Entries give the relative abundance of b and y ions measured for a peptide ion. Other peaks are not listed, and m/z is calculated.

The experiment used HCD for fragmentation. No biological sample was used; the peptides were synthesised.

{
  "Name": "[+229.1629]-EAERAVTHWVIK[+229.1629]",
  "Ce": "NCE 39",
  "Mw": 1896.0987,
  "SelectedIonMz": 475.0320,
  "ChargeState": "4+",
  "peaks": [[358.200, 800, "b4++"], [359.213, 400, "b1"], [375.207, 500, "b8+++"], [376.276, 6601, "y1"], [393.719, 400, "b5++"], [430.250, 400, "b2"], [437.233, 1400, "b9+++"], [443.253, 700, "b6++"], [470.256, 400, "b10+++"], [489.360, 9999, "y2"], [493.777, 3501, "b7++"], [559.292, 400, "b3"], [562.307, 9501, "b8++"], [588.428, 3701, "y3"], [655.346, 400, "b9++"], [704.880, 200, "b10++"], [774.508, 300, "y4"], [986.547, 300, "b7"]]
}

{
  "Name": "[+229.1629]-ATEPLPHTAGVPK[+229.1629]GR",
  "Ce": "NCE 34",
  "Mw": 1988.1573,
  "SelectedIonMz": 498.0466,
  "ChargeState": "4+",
  "peaks": [[175.119, 300, "y1"], [301.207, 500, "b1"], [343.729, 500, "y4++"], [384.566, 1899, "y9+++"], [402.255, 700, "b2"], [416.917, 5297, "y10+++"], [421.774, 900, "y6++"], [457.293, 2600, "y7++"], [486.963, 600, "y12+++"], [488.277, 500, "b7++"], [507.816, 9501, "y8++"], [531.298, 9999, "b3"], [538.801, 500, "b8++"], [576.346, 4199, "y9++"], [602.830, 300, "b10++"], [605.689, 200, "b14+++"], [624.872, 8197, "y10++"], [628.350, 1700, "b4"], [681.414, 200, "y11++"], [686.451, 500, "y4"], [729.941, 300, "y12++"], [741.434, 4499, "b5"], [842.541, 200, "y6"], [913.578, 200, "y7"], [1014.626, 300, "y8"]]
}

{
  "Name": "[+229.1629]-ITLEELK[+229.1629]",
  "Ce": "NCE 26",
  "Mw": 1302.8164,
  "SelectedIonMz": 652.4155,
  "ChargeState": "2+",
  "peaks": [[343.254, 9901, "b1"], [376.276, 4299, "y1"], [444.302, 3100, "b2"], [489.360, 4699, "y2"], [557.386, 3000, "b3"], [618.402, 4199, "y3"], [686.429, 3798, "b4"], [747.445, 3798, "y4"], [815.471, 3899, "b5"], [860.529, 2600, "y5"], [928.555, 2300, "b6"], [961.577, 9999, "y6"]]
}

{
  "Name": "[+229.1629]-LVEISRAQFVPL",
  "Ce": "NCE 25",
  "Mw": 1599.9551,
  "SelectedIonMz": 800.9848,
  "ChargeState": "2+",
  "peaks": [[229.155, 4199, "y2"], [328.223, 400, "y3"], [343.254, 1000, "b1"], [442.323, 500, "b2"], [563.843, 300, "b8++"], [571.365, 500, "b3"], [637.377, 1500, "b9++"], [684.449, 200, "b4"], [686.911, 9999, "b10++"], [735.438, 600, "b11++"], [917.520, 300, "y8"], [1030.604, 300, "y9"], [1126.678, 100, "b8"], [1159.647, 300, "y10"], [1258.715, 600, "y11"], [1273.747, 200, "b9"], [1372.815, 1600, "b10"]]
}

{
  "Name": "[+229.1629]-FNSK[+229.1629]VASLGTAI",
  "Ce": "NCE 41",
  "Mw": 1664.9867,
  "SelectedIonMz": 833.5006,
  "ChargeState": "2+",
  "peaks": [[132.102, 700, "y1"], [203.139, 1300, "y2"], [377.239, 2099, "b1"], [491.282, 1899, "b2"], [553.342, 7900, "b6++"], [578.314, 1500, "b3"], [588.363, 800, "y10++"], [596.858, 9999, "b7++"], [653.400, 2900, "b8++"], [681.911, 6000, "b9++"], [732.435, 2300, "b10++"], [935.571, 1200, "b4"], [1034.640, 800, "b5"], [1105.677, 400, "b6"], [1192.709, 500, "b7"]]
}

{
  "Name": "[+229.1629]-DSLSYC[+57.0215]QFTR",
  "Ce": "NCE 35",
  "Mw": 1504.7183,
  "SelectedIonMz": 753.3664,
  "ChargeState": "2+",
  "peaks": [[175.119, 9999, "y1"], [276.167, 600, "y2"], [345.197, 9799, "b1"], [423.235, 1000, "y3"], [432.229, 3300, "b2"], [545.313, 3300, "b3"], [551.294, 1100, "y4"], [632.345, 6801, "b4"], [711.324, 1200, "y5"], [795.409, 4699, "b5"], [874.388, 900, "y6"], [955.439, 3100, "b6"], [961.420, 2900, "y7"], [1074.504, 1800, "y8"], [1083.498, 3100, "b7"], [1161.536, 9198, "y9"], [1230.566, 1100, "b8"], [1331.614, 1300, "b9"]]
}

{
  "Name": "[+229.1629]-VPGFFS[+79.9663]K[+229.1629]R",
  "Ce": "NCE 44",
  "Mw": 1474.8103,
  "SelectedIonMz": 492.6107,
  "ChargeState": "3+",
  "peaks": [[175.119, 3798, "y1"], [266.692, 1400, "y2++"], [329.239, 9999, "b1"], [426.291, 500, "b2"], [483.313, 5800, "b3"], [630.381, 1300, "b4"]]
}

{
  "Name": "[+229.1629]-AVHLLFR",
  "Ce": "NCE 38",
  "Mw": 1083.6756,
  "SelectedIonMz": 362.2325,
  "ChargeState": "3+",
  "peaks": [[175.119, 3601, "y1"], [269.171, 1100, "b3++"], [301.207, 9398, "b1"], [322.187, 1899, "y2"], [343.211, 300, "y5++"], [400.276, 9999, "b2"], [435.271, 3798, "y3"], [537.335, 1600, "b3"], [548.355, 2500, "y4"], [685.414, 200, "y5"]]
}

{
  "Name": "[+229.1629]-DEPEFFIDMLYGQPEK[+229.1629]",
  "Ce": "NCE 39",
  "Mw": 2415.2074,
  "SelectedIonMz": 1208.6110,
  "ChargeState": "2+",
  "peaks": [[345.197, 4099, "b1"], [376.276, 4299, "y1"], [474.240, 5497, "b2"], [505.318, 400, "y2"], [571.292, 600, "b3"], [602.371, 9999, "y3"], [700.335, 2700, "b4"], [730.430, 600, "y4"], [787.451, 2500, "y5"], [847.404, 2900, "b5"], [950.514, 1700, "y6"], [994.472, 2300, "b6"], [1063.599, 700, "y7"], [1107.556, 1000, "b7"], [1222.583, 2800, "b8"], [1309.666, 400, "y9"], [1353.623, 1000, "b9"], [1422.750, 200, "y10"], [1466.708, 500, "b10"], [1629.771, 200, "b11"]]
}

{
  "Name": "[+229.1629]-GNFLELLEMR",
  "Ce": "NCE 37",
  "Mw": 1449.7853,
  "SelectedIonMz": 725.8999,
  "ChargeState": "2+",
  "peaks": [[175.119, 4599, "y1"], [287.192, 1100, "b1"], [306.159, 9301, "y2"], [401.235, 1600, "b2"], [435.202, 500, "y3"], [548.303, 3100, "b3"], [661.387, 4699, "b4"], [790.430, 9999, "b5"], [903.514, 7099, "b6"], [1016.598, 2800, "b7"], [1050.565, 900, "y8"], [1145.640, 3798, "b8"], [1164.608, 800, "y9"]]
}